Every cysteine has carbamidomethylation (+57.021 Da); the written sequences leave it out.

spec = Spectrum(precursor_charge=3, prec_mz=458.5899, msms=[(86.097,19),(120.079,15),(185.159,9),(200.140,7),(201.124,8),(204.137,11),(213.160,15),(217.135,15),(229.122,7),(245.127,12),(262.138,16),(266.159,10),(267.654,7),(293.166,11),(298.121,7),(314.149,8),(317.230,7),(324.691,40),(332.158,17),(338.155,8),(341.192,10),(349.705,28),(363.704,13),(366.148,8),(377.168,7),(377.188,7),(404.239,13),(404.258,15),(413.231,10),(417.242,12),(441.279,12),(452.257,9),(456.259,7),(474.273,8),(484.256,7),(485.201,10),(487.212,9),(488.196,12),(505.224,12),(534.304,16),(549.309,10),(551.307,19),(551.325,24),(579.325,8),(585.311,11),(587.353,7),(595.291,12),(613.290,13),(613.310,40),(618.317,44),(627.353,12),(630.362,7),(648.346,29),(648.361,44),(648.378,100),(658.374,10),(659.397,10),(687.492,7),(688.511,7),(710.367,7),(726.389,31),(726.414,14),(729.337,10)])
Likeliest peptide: KHEAFLPFSLGK - 99%
Modified residues: none; Monoisotopic mass: 1372.7503 Da; Share of listed intensity explained: 39%; Bonds covered: 6 of 11; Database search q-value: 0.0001; From protein: Cytochrome P450 2S1 (CYP2S1, Q96SQ9); Observed mass: 1372.748 Da; Residues the ladder does not order: K1-H2, E3-F5, S9-L10, G11-K12
Interpreted peaks:
86.097,Imm-L/I
120.079,Imm-F
204.137,y2
266.159,b2
267.654,y5-NH3²⁺
324.691,y6²⁺
363.704,b6²⁺
377.188,b3-H2O
404.258,y4
534.304,y5-NH3
551.325,y5
595.291,b5-H2O
613.310,b5
630.362,y6-H2O
648.378,y6
726.389,b6

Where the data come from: Sample source (organism): Homo sapiens. Experimental condition: material: induced pluripotent stem cells; strain: 32R1-P32. Proteins were digested with trypsin. Instrument of acquisition: TripleTOF 5600.